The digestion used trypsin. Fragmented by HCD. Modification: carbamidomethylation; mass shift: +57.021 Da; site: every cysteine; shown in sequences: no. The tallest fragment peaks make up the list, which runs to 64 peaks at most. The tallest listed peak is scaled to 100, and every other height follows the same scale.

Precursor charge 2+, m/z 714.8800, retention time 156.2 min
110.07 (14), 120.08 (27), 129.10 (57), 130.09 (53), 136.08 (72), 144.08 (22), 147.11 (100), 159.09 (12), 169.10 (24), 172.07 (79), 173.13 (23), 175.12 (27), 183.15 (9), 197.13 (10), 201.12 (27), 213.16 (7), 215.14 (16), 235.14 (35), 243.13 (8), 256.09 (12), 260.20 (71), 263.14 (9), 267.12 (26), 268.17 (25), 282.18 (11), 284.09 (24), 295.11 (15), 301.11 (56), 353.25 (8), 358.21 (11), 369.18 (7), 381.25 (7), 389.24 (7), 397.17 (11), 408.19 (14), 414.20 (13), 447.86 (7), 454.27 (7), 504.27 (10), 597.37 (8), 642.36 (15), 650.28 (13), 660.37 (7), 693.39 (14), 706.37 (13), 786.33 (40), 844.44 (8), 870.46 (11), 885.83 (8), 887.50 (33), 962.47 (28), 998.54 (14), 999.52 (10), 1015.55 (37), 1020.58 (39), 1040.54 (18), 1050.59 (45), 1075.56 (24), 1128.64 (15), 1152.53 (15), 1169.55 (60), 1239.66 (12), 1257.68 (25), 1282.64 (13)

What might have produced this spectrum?
[+43.0058]-QELQNLRDEIK
Confidence: 0.99

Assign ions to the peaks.
129.10 (y1-H2O); 130.09 (y1-NH3); 144.08 (a1); 147.11 (y1); 172.07 (b1); 215.14 (int EL-CO); 243.13 (int EL); 260.20 (y2); 284.09 (b2-NH3); 301.11 (b2); 389.24 (y3); 397.17 (b3-NH3); 414.20 (b3); 504.27 (y4); 642.36 (y5-H2O); 660.37 (y5); 706.37 (parent-NH3^2); 870.46 (y7-NH3); 887.50 (y7); 998.54 (y8-NH3); 1015.55 (y8); 1128.64 (y9); 1152.53 (b9-NH3); 1169.55 (b9); 1239.66 (y10-H2O); 1257.68 (y10); 1282.64 (b10)

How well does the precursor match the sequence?
The m/z calculates to 714.8757, so the error is +6.0 ppm.